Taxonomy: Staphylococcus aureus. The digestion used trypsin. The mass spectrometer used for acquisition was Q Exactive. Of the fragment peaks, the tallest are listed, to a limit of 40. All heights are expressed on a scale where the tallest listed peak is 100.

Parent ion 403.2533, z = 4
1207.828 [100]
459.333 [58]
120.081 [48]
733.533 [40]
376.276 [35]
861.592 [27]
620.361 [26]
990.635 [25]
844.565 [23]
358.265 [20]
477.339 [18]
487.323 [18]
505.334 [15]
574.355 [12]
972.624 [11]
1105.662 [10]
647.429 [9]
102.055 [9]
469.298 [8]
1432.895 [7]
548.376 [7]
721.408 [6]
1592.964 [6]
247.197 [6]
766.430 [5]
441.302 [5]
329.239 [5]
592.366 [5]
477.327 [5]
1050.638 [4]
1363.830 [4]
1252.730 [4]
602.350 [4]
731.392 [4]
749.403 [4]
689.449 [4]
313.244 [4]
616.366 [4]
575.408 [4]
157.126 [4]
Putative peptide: (+229.16)-KFDEQK(+229.16)K(+229.16)
Confidence in the match: 0.98
PTMs: a TMT 6/10/11-plex tag on the N-terminus, a TMT 6/10/11-plex tag on K6 and a TMT 6/10/11-plex tag on K7; Theoretical neutral mass: 1608.9808 Da; Mass error: +2.1 ppm; Intensity explained: 58%; Bonds covered: 6 of 6; Protein's organism: Staphylococcus aureus; Order taken from the database: none
Annotation: 120.081 imm. F, 733.533 y2, 376.276 y1, 861.592 y3, 620.361 b3, 990.635 y4, 844.565 y3-NH3, 358.265 b1, 477.339 a2, 487.323 b2-H2O, 505.334 b2, 972.624 y4-H2O, 1105.662 y5, 102.055 imm. E, 721.408 a4, 592.366 a3, 1252.730 y6, 602.350 b3-H2O, 731.392 b4-H2O, 749.403 b4